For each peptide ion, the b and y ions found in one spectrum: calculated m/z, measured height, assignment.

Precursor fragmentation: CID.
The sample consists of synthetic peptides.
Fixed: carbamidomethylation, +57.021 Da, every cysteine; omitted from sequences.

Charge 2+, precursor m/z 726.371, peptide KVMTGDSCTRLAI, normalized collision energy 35
203.139|0.01 <y(2)+>
228.171|0.03 <b(2)+>
316.223|0.01 <y(3)+>
359.211|0.06 <b(3)+>
360.173|0.01 <b(7)++>
367.205|0.01 <y(6)++>
440.189|0.01 <b(8)++>
460.259|0.04 <b(4)+>
468.234|0.01 <y(8)++>
472.324|0.08 <y(4)+>
490.712|0.01 <b(9)++>
517.280|0.04 <b(5)+>
547.269|0.07 <y(10)++>
568.763|0.19 <b(10)++>
573.372|0.09 <y(5)+>
612.789|0.06 <y(11)++>
625.305|0.25 <b(11)++>
632.307|0.36 <b(6)+>
660.824|1.00 <b(12)++>
662.323|0.06 <y(12)++>
719.339|0.03 <b(7)+>
733.403|0.08 <y(6)+>
820.435|0.70 <y(7)+>
879.370|0.04 <b(8)+>
935.461|0.15 <y(8)+>
980.418|0.04 <b(9)+>
992.483|0.47 <y(9)+>
1093.531|0.62 <y(10)+>
1136.519|0.02 <b(10)+>
1224.571|0.78 <y(11)+>
1249.603|0.01 <b(11)+>
1320.640|0.01 <b(12)+>
1323.640|0.27 <y(12)+>

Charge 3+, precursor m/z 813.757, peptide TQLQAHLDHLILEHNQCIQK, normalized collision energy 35
230.114|0.03 <b(2)+>
275.171|0.05 <y(2)+>
340.180|0.01 <b(6)++>
343.198|0.08 <b(3)+>
388.255|0.03 <y(3)+>
454.235|0.02 <b(8)++>
464.227|0.21 <y(7)++>
471.256|0.03 <b(4)+>
522.765|0.17 <b(9)++>
528.748|0.04 <y(8)++>
542.293|0.07 <b(5)+>
548.286|0.10 <y(4)+>
579.307|0.38 <b(10)++>
585.290|0.16 <y(9)++>
635.849|0.28 <b(11)++>
641.832|0.10 <y(10)++>
676.345|0.13 <y(5)+>
679.352|0.19 <b(6)+>
692.391|0.32 <b(12)++>
698.374|0.08 <y(11)++>
756.912|0.21 <b(13)++>
766.904|0.42 <y(12)++>
790.388|0.41 <y(6)+>
792.436|0.16 <b(7)+>
824.417|0.09 <y(13)++>
825.442|0.08 <b(14)++>
880.959|0.34 <y(14)++>
882.463|0.13 <b(15)++>
907.463|0.24 <b(8)+>
927.447|0.45 <y(7)+>
946.492|0.21 <b(16)++>
949.489|0.98 <y(15)++>
985.007|1.00 <y(16)++>
1026.508|0.29 <b(17)++>
1044.522|0.11 <b(9)+>
1049.036|0.49 <y(17)++>
1056.489|0.32 <y(8)+>
1083.050|0.48 <b(18)++>
1157.606|0.10 <b(10)+>
1169.573|0.40 <y(9)+>
1169.608|0.40 <y(19)++>
1270.690|0.12 <b(11)+>
1282.657|0.15 <y(10)+>
1383.774|0.06 <b(12)+>
1395.741|0.02 <y(11)+>
1512.817|0.10 <b(13)+>
1532.800|0.06 <y(12)+>
1647.827|0.01 <y(13)+>
1649.876|0.01 <b(14)+>
1760.911|0.01 <y(14)+>

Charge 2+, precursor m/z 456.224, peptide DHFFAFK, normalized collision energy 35
147.113|0.07 <y(1)+>
253.093|0.66 <b(2)+>
274.119|0.01 <b(4)++>
294.181|0.09 <y(2)+>
330.181|0.01 <y(5)++>
365.218|0.07 <y(3)+>
383.171|0.01 <b(6)++>
398.711|0.58 <y(6)++>
400.162|0.19 <b(3)+>
512.287|0.24 <y(4)+>
547.230|0.04 <b(4)+>
618.267|0.15 <b(5)+>
659.355|1.00 <y(5)+>
765.336|0.21 <b(6)+>
796.414|0.01 <y(6)+>

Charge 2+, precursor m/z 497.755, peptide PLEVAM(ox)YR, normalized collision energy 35
175.119|0.01 <y(1)+>
211.144|0.28 <b(2)+>
278.631|0.01 <y(4)++>
338.182|0.04 <y(2)+>
340.187|0.28 <b(3)+>
392.687|0.01 <y(6)++>
439.255|0.19 <b(4)+>
449.229|0.03 <y(7)++>
485.218|0.13 <y(3)+>
510.292|0.24 <b(5)+>
556.255|0.36 <y(4)+>
655.323|0.37 <y(5)+>
657.328|0.01 <b(6)+>
784.366|1.00 <y(6)+>
820.391|0.01 <b(7)+>
897.450|0.14 <y(7)+>

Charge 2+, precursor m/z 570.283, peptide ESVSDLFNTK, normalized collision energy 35
217.082|0.03 <b(2)+>
248.160|0.16 <y(2)+>
316.150|0.03 <b(3)+>
362.203|0.57 <y(3)+>
369.195|0.01 <y(6)++>
403.182|0.02 <b(4)+>
412.711|0.03 <y(7)++>
462.245|0.12 <y(8)++>
505.761|0.02 <y(9)++>
509.272|1.00 <y(4)+>
518.209|0.03 <b(5)+>
622.356|0.47 <y(5)+>
631.293|0.04 <b(6)+>
737.383|0.34 <y(6)+>
778.362|0.03 <b(7)+>
824.415|0.57 <y(7)+>
892.405|0.02 <b(8)+>
923.483|0.10 <y(8)+>
993.452|0.01 <b(9)+>
1010.515|0.01 <y(9)+>

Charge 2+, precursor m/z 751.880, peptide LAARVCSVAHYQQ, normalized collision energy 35
256.166|0.01 <b(3)+>
275.135|0.05 <y(2)+>
336.187|0.01 <b(6)++>
373.185|0.02 <y(6)++>
412.267|0.04 <b(4)+>
416.701|0.02 <y(7)++>
429.237|0.06 <b(8)++>
438.198|0.11 <y(3)+>
464.755|0.03 <b(9)++>
511.335|0.07 <b(5)+>
533.285|0.30 <b(10)++>
546.251|0.05 <y(9)++>
575.257|0.24 <y(4)+>
614.816|0.23 <b(11)++>
624.301|0.06 <y(10)++>
646.294|0.27 <y(5)+>
659.820|0.08 <y(11)++>
671.366|0.06 <b(6)+>
678.846|1.00 <b(12)++>
695.338|0.09 <y(12)++>
745.363|0.02 <y(6)+>
758.398|0.01 <b(7)+>
832.395|0.04 <y(7)+>
857.466|0.32 <b(8)+>
928.503|0.50 <b(9)+>
992.425|0.04 <y(8)+>
1065.562|0.48 <b(10)+>
1091.494|0.04 <y(9)+>
1228.625|0.26 <b(11)+>
1247.595|0.01 <y(10)+>
1318.632|0.01 <y(11)+>
1356.684|0.01 <b(12)+>
1389.669|0.01 <y(12)+>

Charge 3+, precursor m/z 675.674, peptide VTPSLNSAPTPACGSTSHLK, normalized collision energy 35
199.132|0.01 <y(3)++>
201.123|0.03 <b(2)+>
260.197|0.01 <y(2)+>
293.171|0.01 <y(5)++>
298.176|0.01 <b(3)+>
365.198|0.01 <y(7)++>
385.208|0.01 <b(4)+>
397.256|0.01 <y(3)+>
445.213|0.01 <y(8)++>
484.288|0.01 <y(4)+>
498.292|0.03 <b(5)+>
529.258|0.07 <y(10)++>
585.336|0.01 <y(5)+>
612.335|0.03 <b(6)+>
628.309|0.13 <y(12)++>
663.827|0.09 <y(13)++>
699.367|0.01 <b(7)+>
707.343|0.07 <y(14)++>
729.389|0.02 <y(7)+>
764.365|0.22 <y(15)++>
770.404|0.02 <b(8)+>
864.423|0.04 <y(17)++>
867.457|0.01 <b(9)+>
883.412|0.01 <b(18)++>
889.420|0.02 <y(8)+>
912.949|1.00 <y(18)++>
939.954|0.02 <b(19)++>
960.457|0.01 <y(9)+>
968.505|0.02 <b(10)+>
1057.510|0.01 <y(10)+>
1136.595|0.01 <b(12)+>
1158.557|0.01 <y(11)+>
1255.610|0.01 <y(12)+>
1326.647|0.01 <y(13)+>

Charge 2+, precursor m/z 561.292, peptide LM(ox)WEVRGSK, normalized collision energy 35
234.145|0.03 <y(2)+>
261.127|0.16 <b(2)+>
291.166|0.05 <y(3)+>
416.213|0.03 <b(6)++>
431.233|0.14 <y(7)++>
447.206|0.31 <b(3)+>
447.267|0.31 <y(4)+>
488.239|0.05 <b(8)++>
504.750|0.82 <y(8)++>
546.336|0.37 <y(5)+>
576.249|0.04 <b(4)+>
675.317|0.21 <b(5)+>
675.378|0.21 <y(6)+>
831.418|0.06 <b(6)+>
861.458|1.00 <y(7)+>
888.440|0.02 <b(7)+>
975.472|0.17 <b(8)+>
1008.493|0.01 <y(8)+>

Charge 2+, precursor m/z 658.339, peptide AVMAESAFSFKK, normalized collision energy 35
275.208|0.04 <y(2)+>
302.153|0.07 <b(3)+>
364.211|0.01 <y(6)++>
373.190|0.04 <b(4)+>
422.276|0.04 <y(3)+>
472.248|0.04 <y(8)++>
502.233|0.04 <b(5)+>
507.766|0.13 <y(9)++>
509.308|0.11 <y(4)+>
573.287|1.00 <y(10)++>
585.287|0.01 <b(11)++>
589.265|0.03 <b(6)+>
622.821|0.10 <y(11)++>
660.302|0.01 <b(7)+>
727.414|0.10 <y(6)+>
807.371|0.03 <b(8)+>
814.446|0.31 <y(7)+>
894.403|0.02 <b(9)+>
943.488|0.27 <y(8)+>
1014.525|0.26 <y(9)+>
1041.471|0.02 <b(10)+>
1145.566|0.21 <y(10)+>
1169.566|0.02 <b(11)+>
1244.634|0.01 <y(11)+>

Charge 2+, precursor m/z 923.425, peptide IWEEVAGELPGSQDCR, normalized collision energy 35
300.171|0.01 <b(2)+>
335.150|0.03 <y(2)+>
429.213|0.01 <b(3)+>
450.177|0.02 <y(3)+>
466.716|0.01 <y(8)++>
531.238|0.01 <y(9)++>
558.256|0.02 <b(4)+>
578.235|0.02 <y(4)+>
595.267|0.01 <y(11)++>
644.801|0.01 <y(12)++>
657.324|0.04 <b(5)+>
665.267|0.02 <y(5)+>
709.322|0.01 <y(13)++>
722.289|0.05 <y(6)+>
728.361|0.10 <b(6)+>
773.844|0.02 <y(14)++>
785.383|0.04 <b(7)+>
819.341|1.00 <y(7)+>
866.883|0.01 <y(15)++>
914.425|0.11 <b(8)+>
932.425|0.19 <y(8)+>
1027.510|0.56 <b(9)+>
1061.468|0.05 <y(9)+>
1118.490|0.26 <y(10)+>
1124.562|0.02 <b(10)+>
1181.584|0.02 <b(11)+>
1189.527|0.15 <y(11)+>
1268.616|0.02 <b(12)+>
1288.595|0.03 <y(12)+>
1396.674|0.02 <b(13)+>
1417.638|0.02 <y(13)+>
1511.701|0.01 <b(14)+>
1546.680|0.01 <y(14)+>
1671.732|0.01 <b(15)+>